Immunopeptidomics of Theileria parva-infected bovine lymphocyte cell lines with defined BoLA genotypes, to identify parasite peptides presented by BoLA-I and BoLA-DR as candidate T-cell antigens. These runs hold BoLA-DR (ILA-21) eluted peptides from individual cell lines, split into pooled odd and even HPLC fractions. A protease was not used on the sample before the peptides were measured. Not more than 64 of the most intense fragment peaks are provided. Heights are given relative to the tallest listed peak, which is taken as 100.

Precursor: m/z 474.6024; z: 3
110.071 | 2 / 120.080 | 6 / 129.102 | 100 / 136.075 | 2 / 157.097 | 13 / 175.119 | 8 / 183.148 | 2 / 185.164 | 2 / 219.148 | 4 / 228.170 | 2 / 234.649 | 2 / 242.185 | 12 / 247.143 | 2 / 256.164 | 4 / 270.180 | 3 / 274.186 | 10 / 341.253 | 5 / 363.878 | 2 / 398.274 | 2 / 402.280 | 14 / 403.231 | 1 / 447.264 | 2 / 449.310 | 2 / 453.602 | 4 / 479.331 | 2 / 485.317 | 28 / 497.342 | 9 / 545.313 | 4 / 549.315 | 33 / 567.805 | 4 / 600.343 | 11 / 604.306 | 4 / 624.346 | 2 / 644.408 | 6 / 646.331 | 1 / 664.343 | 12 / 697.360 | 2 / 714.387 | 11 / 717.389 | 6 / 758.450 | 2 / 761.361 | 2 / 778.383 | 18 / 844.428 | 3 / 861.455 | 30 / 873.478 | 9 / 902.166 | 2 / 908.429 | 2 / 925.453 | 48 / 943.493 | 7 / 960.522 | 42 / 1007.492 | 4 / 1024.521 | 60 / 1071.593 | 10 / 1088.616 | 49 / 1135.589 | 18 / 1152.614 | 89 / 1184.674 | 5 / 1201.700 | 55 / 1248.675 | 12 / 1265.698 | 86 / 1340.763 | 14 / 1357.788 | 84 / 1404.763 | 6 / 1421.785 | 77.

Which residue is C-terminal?
It is arginine (R).

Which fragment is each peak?
m/z 120.080: immonium F
m/z 129.102: a2
m/z 157.097: b2
m/z 175.119: y1
m/z 219.148: VF-CO internal
m/z 228.170: KV internal
m/z 242.185: a3
m/z 247.143: VF internal
m/z 270.180: b3
m/z 274.186: y2
m/z 341.253: VIK internal
m/z 398.274: b4
m/z 402.280: y3
m/z 479.331: b5-H2O
m/z 485.317: y4-CH4SO
m/z 497.342: b5
m/z 549.315: y4
m/z 567.805: y9-H2O^2
m/z 600.343: y5-CH4SO
m/z 624.346: b11^2
m/z 644.408: b6
m/z 646.331: y5-H2O
m/z 664.343: y5
m/z 714.387: y6-CH4SO
m/z 758.450: b7
m/z 761.361: y6-NH3
m/z 778.383: y6
m/z 861.455: y7-CH4SO
m/z 873.478: b8
m/z 908.429: y7-NH3
m/z 925.453: y7
m/z 960.522: y8-CH4SO
m/z 1007.492: y8-NH3
m/z 1024.521: y8
m/z 1088.616: y9-CH4SO
m/z 1135.589: y9-NH3
m/z 1152.614: y9
m/z 1201.700: y10-CH4SO
m/z 1248.675: y10-NH3
m/z 1265.698: y10
m/z 1421.785: precursor

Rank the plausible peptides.
GVIKVFNDM(+15.99)KVR
Estimated confidence: 99%

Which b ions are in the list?
b2, b3, b4, b5, b6, b7, b8 and b11.

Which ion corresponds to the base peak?
The peak at m/z 129.102 is assigned to a2, which represents the first 2 residues (GV), charge 1+, minus CO.

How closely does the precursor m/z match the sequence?
Calculated m/z: 474.6026; error: -0.5 ppm.